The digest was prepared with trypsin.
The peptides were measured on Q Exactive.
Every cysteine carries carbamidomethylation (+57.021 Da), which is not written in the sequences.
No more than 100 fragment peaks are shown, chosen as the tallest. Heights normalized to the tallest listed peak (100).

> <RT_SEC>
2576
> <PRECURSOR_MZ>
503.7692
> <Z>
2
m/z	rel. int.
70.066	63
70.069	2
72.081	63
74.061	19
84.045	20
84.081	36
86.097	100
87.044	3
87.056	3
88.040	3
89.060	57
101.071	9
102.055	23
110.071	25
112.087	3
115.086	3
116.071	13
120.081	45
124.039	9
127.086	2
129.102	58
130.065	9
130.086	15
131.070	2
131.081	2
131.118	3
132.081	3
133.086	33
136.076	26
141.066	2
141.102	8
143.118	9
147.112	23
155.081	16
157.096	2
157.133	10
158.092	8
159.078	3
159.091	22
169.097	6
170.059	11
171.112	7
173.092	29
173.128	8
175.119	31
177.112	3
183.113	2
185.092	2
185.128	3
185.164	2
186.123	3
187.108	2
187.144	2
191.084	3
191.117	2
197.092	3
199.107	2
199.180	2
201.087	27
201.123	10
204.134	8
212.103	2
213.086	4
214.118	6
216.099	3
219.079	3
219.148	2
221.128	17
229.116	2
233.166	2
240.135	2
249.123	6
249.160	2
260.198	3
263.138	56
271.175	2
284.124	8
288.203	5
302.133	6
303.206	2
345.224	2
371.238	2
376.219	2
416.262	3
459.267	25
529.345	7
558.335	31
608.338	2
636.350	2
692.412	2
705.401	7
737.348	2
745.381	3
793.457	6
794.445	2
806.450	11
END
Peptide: AETFVGNLR
Certainty: very strong
Other possibilities: nothing close
Modifications: none; Chemical formula: C44H71N13O14; Precursor mass error: -0.5 ppm; Share of listed intensity explained: 40%; Bonds covered: 6 of 8
Fragment ions:
72.081 → imm V
74.061 → imm T
84.045 → imm E-H2O
86.097 → imm L/I
87.056 → imm N
102.055 → imm E
112.087 → imm R-NH3
120.081 → imm F
158.092 → y1-NH3
173.092 → a2
175.119 → y1
201.087 → b2
271.175 → y2-NH3
284.124 → b3-H2O
288.203 → y2
302.133 → b3
459.267 → y4
558.335 → y5
705.401 → y6
806.450 → y7